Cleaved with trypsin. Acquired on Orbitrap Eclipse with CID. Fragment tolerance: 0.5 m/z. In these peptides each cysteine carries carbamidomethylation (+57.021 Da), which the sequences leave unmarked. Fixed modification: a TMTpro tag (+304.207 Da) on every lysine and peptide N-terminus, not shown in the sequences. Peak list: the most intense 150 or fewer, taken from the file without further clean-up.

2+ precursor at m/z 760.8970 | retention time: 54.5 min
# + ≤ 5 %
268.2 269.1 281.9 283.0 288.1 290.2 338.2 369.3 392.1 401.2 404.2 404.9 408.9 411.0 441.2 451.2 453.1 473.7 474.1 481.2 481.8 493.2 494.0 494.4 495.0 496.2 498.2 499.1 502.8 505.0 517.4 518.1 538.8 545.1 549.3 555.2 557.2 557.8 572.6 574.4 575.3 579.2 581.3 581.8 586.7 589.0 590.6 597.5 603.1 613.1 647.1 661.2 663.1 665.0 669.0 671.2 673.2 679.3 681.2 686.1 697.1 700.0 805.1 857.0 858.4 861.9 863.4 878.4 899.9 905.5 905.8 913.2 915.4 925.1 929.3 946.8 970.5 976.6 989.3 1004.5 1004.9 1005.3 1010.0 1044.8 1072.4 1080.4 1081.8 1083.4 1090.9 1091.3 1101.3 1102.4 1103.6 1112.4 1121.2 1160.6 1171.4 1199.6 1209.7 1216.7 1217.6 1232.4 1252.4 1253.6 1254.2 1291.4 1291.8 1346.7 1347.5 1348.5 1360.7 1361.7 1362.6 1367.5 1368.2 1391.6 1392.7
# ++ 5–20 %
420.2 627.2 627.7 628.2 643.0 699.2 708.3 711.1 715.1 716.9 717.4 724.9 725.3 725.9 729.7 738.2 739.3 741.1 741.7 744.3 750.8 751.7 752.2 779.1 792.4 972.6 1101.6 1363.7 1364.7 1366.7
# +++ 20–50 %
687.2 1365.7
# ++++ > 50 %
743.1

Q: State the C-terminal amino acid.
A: Arginine, R.

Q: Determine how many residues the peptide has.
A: Number of residues: 12.

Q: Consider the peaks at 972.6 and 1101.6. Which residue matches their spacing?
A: Gap 129.0: glutamate (E), residue mass 129.0.

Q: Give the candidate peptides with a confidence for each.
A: DEGGELVVGGER - 0.99

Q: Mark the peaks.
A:
- precursor-H2O++, 751.7
- y7, 729.7
- y11, 1101.6
- b1, 420.2
- y10, 972.6
- b5, 792.4
- b7, 1004.5
- b11, 1346.7
- b2, 549.3
- b8, 1103.6
- y5, 517.4
- b9, 1160.6
- y4-NH3, 401.2